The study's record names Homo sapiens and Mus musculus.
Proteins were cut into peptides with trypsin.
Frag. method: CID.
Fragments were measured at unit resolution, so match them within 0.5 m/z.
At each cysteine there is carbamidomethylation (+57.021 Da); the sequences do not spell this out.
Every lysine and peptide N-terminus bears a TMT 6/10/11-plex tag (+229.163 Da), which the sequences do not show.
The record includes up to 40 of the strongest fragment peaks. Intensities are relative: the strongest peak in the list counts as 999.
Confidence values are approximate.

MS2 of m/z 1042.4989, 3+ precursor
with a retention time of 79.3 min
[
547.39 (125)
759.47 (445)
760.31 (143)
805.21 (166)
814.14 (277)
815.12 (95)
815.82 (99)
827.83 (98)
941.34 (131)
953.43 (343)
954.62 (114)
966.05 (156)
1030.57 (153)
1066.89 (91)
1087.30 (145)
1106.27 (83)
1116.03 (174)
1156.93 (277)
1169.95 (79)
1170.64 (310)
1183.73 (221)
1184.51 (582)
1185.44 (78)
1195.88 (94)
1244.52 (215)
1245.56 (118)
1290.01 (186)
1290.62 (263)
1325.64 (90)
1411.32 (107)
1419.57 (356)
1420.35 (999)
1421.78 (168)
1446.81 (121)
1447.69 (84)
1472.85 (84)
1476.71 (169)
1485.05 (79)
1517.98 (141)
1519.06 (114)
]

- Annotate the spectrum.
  {"547.39": "y5", "759.47": "y7 +PD", "953.43": "y9 +GH", "1195.88": "y11 +EI", "805.21": "y14^2+ +HFE", "1106.27": "y20^2+", "1156.93": "y21^2+ +T", "1244.52": "b9", "1446.81": "b11 +MA", "1517.98": "b12 +A", "827.83": "b13^2+ +H", "966.05": "b15^2+ +FE", "1030.57": "b16^2+ +E", "1087.30": "b17^2+ +I", "1116.03": "b18^2+ +G", "1184.51": "b19^2+ +H", "1290.01": "b21^2+ +PD", "1419.57": "b24^2+ +SGD", "760.31": "y7 iso1", "954.62": "y9 iso1", "1245.56": "b9 iso1", "1447.69": "b11 iso1", "1519.06": "b12 iso1"}

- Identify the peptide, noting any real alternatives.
  1. QNQVDTLTDMAAHFEEIGHPDSGDIR - very high, 99%

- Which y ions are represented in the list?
  y5, y7, y9, y11, y14, y20 and y21.

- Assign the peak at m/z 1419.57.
  The ion b24^2+ gives the peak at m/z 1419.57; it corresponds to the first 24 residues (QNQVDTLTDMAAHFEEIGHPDSGD), charge 2+.

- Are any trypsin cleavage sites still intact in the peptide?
  None were missed.